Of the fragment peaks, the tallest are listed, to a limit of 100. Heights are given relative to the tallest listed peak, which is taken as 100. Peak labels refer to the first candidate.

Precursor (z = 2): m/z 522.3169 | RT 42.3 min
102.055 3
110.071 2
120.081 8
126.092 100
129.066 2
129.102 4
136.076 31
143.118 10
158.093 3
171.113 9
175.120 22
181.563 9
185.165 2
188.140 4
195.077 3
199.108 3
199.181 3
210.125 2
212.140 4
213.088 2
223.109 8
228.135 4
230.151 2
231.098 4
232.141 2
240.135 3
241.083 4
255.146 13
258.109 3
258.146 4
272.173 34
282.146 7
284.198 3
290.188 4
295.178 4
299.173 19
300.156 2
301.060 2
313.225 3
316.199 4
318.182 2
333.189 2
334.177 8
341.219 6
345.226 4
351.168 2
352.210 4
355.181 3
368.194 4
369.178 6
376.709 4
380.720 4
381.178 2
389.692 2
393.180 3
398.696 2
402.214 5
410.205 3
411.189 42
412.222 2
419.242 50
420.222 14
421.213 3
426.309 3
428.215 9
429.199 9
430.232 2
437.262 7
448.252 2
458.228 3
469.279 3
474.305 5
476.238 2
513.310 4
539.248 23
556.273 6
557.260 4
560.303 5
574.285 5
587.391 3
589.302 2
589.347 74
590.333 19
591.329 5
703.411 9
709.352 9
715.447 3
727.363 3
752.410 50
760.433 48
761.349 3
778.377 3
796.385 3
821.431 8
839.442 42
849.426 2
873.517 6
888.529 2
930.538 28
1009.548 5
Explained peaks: [(175.120, "y1 +R"), (333.189, "y3 +SA"), (420.222, "y4 +S"), (590.333, "y5 +K(+42.01)"), (703.411, "y6 +L"), (352.210, "y6^2"), (760.433, "y7 +G"), (380.720, "y7^2"), (873.517, "y8 +L"), (437.262, "y8^2"), (930.538, "y9 +G"), (171.113, "b2 +IG"), (284.198, "b3 +L"), (341.219, "b4 +G"), (158.093, "y1-17"), (402.214, "y4-18"), (143.118, "a2"), (313.225, "a4"), (513.310, "p-18^2"), (228.135, "internal GLG"), (126.092, "imm K(ac)-17")]
Suggested sequence: IGLGLK(+42.01)SSAR
Certainty: confident, 99%
Alternative assignments: n/a
Chemical formula: C45H82N14O14; Calculated mass: 1042.6135 Da; Precursor error: +5.5 ppm; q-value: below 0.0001; Species: Saccharomyces cerevisiae

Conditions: In terms of species, the sample is from Saccharomyces cerevisiae. The study measures how much alanine is wrongly incorporated into yeast proteins when cells express one of 57 alanine tRNAs with altered anticodons. Each strain carries a single-copy plasmid with one tRNA variant under doxycycline induction, and the proteome is analysed by LC-MS/MS to detect substitutions of the codon-specified amino acid by alanine. Experimental condition: material: cells; medium: medium lacking leucine and uracil. For digestion, trypsin was used. These are HCD spectra acquired on Orbitrap Eclipse.